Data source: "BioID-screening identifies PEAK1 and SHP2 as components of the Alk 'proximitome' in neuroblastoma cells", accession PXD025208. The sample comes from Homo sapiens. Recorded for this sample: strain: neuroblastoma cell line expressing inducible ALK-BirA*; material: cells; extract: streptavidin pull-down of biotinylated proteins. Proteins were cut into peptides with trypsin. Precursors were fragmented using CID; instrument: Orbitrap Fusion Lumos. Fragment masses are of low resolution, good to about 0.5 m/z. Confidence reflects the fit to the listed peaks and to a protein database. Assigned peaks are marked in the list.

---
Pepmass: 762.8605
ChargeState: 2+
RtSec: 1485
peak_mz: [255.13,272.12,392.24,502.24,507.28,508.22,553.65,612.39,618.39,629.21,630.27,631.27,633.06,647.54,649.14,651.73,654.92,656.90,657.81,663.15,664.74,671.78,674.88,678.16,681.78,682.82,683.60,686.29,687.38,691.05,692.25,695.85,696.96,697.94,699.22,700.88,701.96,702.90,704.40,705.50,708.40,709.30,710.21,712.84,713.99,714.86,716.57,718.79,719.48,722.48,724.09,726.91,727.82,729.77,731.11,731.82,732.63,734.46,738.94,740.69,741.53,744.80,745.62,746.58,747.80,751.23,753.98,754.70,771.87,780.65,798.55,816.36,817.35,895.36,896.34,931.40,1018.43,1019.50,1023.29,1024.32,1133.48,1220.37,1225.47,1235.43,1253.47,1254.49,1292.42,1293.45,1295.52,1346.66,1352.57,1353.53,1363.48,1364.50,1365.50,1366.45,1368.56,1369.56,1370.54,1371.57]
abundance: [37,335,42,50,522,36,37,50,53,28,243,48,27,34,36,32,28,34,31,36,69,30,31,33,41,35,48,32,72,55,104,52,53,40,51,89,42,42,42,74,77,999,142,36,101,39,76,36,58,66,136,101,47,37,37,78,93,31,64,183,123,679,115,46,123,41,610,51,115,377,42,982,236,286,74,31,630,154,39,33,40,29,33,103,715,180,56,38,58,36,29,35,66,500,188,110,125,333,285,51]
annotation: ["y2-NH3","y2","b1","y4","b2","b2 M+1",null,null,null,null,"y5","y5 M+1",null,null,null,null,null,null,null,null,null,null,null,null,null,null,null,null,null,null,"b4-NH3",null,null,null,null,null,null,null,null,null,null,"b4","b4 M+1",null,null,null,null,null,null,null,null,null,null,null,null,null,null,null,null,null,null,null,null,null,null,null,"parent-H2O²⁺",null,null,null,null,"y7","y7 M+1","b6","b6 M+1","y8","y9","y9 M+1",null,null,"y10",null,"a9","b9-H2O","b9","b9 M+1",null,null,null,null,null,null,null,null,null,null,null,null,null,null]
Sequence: [+304.2071]-SDSDGEQTEPR, 0.99
Theoretical neutral mass: 1523.7024 Da
Intensity explained: 51%
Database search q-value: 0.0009
Observed mass: 1523.706 Da
Residues whose order the peaks leave open: G5-E6, T8-E9, P10-R11